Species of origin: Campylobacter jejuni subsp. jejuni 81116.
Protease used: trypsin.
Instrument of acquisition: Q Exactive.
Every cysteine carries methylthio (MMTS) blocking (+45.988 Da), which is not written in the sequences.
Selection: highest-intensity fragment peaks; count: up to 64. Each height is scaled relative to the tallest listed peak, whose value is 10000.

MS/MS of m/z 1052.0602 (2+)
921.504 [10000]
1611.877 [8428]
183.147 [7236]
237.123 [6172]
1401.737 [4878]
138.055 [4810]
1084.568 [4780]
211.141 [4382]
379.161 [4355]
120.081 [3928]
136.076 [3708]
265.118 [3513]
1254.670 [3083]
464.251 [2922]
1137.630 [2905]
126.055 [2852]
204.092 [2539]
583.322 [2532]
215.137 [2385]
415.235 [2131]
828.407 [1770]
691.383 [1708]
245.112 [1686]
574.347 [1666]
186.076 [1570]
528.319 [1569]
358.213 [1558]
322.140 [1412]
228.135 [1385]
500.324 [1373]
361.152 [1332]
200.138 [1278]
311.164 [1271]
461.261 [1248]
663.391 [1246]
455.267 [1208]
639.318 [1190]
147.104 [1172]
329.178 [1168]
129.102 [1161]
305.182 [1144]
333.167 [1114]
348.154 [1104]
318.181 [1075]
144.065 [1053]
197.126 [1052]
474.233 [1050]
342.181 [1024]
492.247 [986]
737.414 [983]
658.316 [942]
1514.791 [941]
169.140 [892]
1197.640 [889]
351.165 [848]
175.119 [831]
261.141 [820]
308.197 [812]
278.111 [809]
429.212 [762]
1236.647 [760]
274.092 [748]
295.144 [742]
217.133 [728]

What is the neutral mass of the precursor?
The expression (m/z − 1.00728) × 2 evaluates to 2102.106 Da.

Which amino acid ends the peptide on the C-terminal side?
Lysine, written K.

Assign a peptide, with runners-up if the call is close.
TYGGIPIFGLYPSYLNTVK - almost certain, 99%

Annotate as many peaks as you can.
737.41 (y(6)), 921.50 (y(8)), 1084.57 (y(9)), 1197.64 (y(10)), 1254.67 (y(11)), 1401.74 (y(12)), 1611.88 (y(14)), 265.12 (b(2)), 322.14 (b(3)), 379.16 (b(4)), 492.25 (b(5)), 129.10 (y(1)-H2O), 361.15 (b(4)-H2O), 474.23 (b(5)-H2O), 237.12 (a(2)), 351.17 (a(4)), 464.25 (a(5)), 200.14 (int(LN-CO)), 228.14 (int(LN)), 318.18 (int(IFG)), 348.15 (int(YPS)), 358.21 (int(PIF)), 415.24 (int(PIFG)), 528.32 (int(PIFGL)), 691.38 (int(PIFGLY)), 120.08 (imm(F)), 136.08 (imm(Y))

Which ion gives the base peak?
m/z 921.504, ion y(8), the last 8 residues (PSYLNTVK), charge 1+.

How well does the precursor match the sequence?
The calculated value is m/z 1052.0617, and the resulting error is -1.4 ppm.

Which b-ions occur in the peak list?
b2, b3, b4 and b5.